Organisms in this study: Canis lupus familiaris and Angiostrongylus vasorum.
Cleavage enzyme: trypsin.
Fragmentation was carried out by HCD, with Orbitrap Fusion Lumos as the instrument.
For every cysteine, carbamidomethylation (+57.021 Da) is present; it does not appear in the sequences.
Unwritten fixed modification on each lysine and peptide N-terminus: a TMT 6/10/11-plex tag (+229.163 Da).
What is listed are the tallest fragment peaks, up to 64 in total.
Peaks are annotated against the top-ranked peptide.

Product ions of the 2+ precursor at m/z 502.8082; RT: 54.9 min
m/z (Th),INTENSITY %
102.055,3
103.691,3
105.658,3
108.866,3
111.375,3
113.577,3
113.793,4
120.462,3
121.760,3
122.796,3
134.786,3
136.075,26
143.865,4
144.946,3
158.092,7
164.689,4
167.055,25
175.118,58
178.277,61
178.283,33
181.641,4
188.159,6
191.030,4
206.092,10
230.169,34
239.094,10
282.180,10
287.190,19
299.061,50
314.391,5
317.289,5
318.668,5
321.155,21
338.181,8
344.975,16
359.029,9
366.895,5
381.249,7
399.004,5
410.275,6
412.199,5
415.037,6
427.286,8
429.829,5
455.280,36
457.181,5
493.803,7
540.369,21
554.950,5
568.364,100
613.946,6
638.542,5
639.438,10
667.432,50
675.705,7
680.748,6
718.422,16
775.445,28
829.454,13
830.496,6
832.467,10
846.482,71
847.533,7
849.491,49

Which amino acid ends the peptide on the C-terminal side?
R = arginine.

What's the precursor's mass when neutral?
1003.602 Da; that is (m/z − 1.00728) times 2.

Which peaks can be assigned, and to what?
{"136.075": "imm Y", "158.092": "y1-NH3", "175.118": "y1", "230.169": "cleaved tag", "282.180": "int(PAL)", "287.190": "b1", "321.155": "y2-NH3", "338.181": "y2", "381.249": "int(PALV)", "427.286": "a3", "455.280": "b3", "493.803": "p-H2O^2", "540.369": "a4", "568.364": "b4", "639.438": "a5", "667.432": "b5", "718.422": "y6", "830.496": "b6"}

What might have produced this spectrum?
{"GPALVYR": "probable, 90%"}

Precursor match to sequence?
Taking 502.8082 as the calculated m/z, the error equals +0.1 ppm.

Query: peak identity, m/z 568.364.
You are looking at b4 at m/z 568.364, which corresponds to the first 4 residues (GPAL), charge 1+.

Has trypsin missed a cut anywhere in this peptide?
Zero.